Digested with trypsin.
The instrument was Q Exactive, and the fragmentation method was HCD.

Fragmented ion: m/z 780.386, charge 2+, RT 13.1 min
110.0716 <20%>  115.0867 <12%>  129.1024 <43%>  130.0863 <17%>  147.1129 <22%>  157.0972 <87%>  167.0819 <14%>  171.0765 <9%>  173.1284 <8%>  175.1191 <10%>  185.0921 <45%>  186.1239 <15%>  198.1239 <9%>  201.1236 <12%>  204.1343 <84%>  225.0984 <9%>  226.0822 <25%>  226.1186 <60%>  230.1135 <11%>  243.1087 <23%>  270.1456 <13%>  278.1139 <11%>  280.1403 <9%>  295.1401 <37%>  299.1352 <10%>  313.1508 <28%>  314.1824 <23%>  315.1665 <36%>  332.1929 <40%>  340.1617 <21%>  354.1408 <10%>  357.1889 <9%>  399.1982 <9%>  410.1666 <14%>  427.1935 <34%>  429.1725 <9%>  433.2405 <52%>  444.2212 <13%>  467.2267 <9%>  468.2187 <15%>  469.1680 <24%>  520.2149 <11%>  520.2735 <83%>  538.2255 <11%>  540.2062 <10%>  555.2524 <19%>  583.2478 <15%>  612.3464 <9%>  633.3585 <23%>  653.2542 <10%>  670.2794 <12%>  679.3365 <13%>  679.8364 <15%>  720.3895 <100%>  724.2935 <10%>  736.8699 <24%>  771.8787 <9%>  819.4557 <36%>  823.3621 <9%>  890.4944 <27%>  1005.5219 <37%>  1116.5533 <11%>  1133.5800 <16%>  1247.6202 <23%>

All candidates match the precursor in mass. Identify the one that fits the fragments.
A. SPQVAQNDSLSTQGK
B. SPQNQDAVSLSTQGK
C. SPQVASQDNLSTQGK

(B)

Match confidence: confident, 99%
Annotation: 129.1024 y1-H2O+; 130.0863 y1-NH3+; 147.1129 y1+; 157.0972 a2+; 167.0819 b2-H2O+; 173.1284 int(SL-CO); 185.0921 b2+; 186.1239 y2-H2O+; 198.1239 int(PQ-CO); 201.1236 int(SL); 204.1343 y2+; 226.1186 int(PQ); 230.1135 int(TQ); 243.1087 int(QN); 295.1401 b3-H2O+; 313.1508 b3+; 314.1824 y3-H2O+; 315.1665 y3-NH3+; 332.1929 y3+; 340.1617 int(PQN); 399.1982 a4+; 410.1666 b4-NH3+; 427.1935 b4+; 429.1725 int(NQDA); 433.2405 y4+; 468.2187 int(PQNQ); 520.2735 y5+; 538.2255 b5-NH3+; 555.2524 b5+; 583.2478 int(PQNQD); 633.3585 y6+; 653.2542 b6-NH3+; 670.2794 b6+; 679.3365 y13-H2O++; 679.8364 y13-NH3++; 720.3895 y7+; 724.2935 b7-NH3+; 736.8699 y14++; 771.8787 precursor-NH3++; 819.4557 y8+; 823.3621 b8-NH3+; 890.4944 y9+; 1005.5219 y10+; 1116.5533 y11-NH3+; 1133.5800 y11+; 1247.6202 y12+